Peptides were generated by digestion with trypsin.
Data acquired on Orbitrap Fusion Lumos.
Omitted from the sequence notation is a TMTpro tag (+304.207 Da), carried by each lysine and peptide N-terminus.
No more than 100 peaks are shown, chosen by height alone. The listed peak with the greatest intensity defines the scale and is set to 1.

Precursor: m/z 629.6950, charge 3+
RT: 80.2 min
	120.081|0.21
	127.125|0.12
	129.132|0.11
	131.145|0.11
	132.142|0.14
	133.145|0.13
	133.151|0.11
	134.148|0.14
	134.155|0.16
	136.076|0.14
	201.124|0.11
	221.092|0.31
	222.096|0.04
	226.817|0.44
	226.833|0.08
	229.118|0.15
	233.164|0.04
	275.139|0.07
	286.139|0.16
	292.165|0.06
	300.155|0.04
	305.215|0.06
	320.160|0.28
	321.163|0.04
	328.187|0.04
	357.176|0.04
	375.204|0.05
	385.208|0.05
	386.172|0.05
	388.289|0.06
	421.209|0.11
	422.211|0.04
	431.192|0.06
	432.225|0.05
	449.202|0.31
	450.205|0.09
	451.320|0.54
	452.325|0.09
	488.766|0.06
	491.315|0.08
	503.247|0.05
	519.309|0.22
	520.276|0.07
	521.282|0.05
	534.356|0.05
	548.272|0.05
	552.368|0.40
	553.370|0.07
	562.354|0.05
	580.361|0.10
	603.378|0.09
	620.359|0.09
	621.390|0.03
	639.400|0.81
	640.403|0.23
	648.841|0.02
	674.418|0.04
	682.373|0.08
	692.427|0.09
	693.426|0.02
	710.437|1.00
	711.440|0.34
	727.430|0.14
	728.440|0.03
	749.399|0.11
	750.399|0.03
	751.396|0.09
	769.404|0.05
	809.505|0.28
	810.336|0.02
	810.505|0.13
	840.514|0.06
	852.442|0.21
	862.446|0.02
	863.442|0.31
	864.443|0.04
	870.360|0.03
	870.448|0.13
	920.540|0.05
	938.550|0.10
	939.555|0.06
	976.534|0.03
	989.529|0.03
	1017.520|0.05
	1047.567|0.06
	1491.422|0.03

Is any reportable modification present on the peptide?
No, there is none to report.

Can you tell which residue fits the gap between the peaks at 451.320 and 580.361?
The gap equals 129.041 and corresponds to glutamate (E), which has a residue mass of 129.043.

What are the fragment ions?
451.320 -> y1 | 580.361 -> y2 | 727.430 -> y3 | 840.514 -> y4 | 491.315 -> b2 | 620.359 -> b3 | 749.399 -> b4 | 863.442 -> b5 | 976.534 -> b6 | 1047.567 -> b7 | 562.354 -> y2-H2O | 357.176 -> int(ENL) | 120.081 -> immonium F | 305.215 -> whole tag | 127.125 -> reporter ion | 129.132 -> reporter ion | 131.145 -> reporter ion | 132.142 -> reporter ion | 133.145 -> reporter ion | 133.151 -> reporter ion | 134.148 -> reporter ion | 134.155 -> reporter ion | 452.325 -> y1 M+1 | 728.440 -> y3 M+1 | 750.399 -> b4 M+1 | 864.443 -> b5 M+1

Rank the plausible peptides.
SVEENLALFEK
Confidence: 0.99
Runners-up: none

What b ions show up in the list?
b2, b3, b4, b5, b6 and b7.

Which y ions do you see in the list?
y1, y2, y3 and y4.